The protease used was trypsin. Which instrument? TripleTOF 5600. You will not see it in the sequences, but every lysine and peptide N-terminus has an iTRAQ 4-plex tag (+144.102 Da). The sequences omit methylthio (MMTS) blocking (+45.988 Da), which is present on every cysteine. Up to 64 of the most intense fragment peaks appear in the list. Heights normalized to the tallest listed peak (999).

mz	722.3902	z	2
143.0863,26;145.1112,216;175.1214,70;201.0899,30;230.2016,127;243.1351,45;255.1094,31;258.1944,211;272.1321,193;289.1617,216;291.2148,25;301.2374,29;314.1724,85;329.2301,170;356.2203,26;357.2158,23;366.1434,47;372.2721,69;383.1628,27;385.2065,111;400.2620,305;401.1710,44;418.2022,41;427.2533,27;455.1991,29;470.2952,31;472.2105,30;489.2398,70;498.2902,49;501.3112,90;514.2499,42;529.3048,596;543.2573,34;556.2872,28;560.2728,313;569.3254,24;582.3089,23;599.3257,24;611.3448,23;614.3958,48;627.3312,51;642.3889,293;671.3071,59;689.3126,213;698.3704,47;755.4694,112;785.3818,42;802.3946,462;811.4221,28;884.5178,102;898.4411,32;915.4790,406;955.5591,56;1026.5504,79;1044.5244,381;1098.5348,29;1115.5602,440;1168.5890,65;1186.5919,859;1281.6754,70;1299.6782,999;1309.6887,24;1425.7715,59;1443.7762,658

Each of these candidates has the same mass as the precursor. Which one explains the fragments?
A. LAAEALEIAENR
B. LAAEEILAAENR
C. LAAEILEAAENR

Candidate C, LAAEILEAAENR. Count the b and y ions that match: 13 for A, 15 for B and 19 for C.

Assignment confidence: 99%
Matched peaks:
y1: 175.1214
y2: 289.1617
y3: 418.2022
y4: 489.2398
y5: 560.2728
y6: 689.3126
y7: 802.3946
y8: 915.4790
y9: 1044.5244
y10: 1115.5602
y11: 1186.5919
b1: 258.1944
b2: 329.2301
b3: 400.2620
b4: 529.3048
b5: 642.3889
b6: 755.4694
b7: 884.5178
b8: 955.5591
y2-NH3: 272.1321
y3-NH3: 401.1710
y4-NH3: 472.2105
y5-NH3: 543.2573
y6-H2O: 671.3071
y7-NH3: 785.3818
y8-NH3: 898.4411
y9-NH3^2+: 514.2499
y10-NH3: 1098.5348
y11-H2O: 1168.5890
a1: 230.2016
a2: 301.2374
a3: 372.2721
a4: 501.3112
a5: 614.3958
precursor: 1443.7762
internal AAEI: 385.2065
internal AEIL: 427.2533